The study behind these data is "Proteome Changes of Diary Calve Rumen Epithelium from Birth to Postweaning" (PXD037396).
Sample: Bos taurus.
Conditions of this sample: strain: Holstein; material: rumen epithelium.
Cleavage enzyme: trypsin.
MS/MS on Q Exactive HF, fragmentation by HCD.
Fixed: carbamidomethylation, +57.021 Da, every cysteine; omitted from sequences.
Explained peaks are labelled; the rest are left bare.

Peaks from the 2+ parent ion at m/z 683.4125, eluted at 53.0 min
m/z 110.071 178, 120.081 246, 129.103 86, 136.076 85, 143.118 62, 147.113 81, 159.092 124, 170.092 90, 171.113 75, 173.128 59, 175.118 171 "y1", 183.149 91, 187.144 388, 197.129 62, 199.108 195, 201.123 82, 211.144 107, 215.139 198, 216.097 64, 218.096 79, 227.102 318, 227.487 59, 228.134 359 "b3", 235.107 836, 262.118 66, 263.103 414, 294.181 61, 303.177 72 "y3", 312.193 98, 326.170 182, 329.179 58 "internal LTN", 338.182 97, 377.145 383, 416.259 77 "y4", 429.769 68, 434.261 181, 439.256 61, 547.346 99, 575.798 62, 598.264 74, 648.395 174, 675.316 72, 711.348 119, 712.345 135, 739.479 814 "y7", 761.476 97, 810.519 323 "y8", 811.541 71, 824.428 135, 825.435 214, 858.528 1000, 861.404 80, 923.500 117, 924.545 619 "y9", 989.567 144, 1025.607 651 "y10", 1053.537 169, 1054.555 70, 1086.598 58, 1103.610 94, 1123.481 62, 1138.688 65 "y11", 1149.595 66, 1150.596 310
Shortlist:
* GGLLTNAPLLLGAR (confidence 99%)
Modifications: none | Bonds covered: 8 of 13 | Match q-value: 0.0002 | From protein: Small ribosomal subunit protein uS2m (MRPS2, P82923) | Organism: Bos taurus | Neutral mass: 1364.810 Da | Order not fixed by the main ion series: G1-L3, P8-L10, G12-A13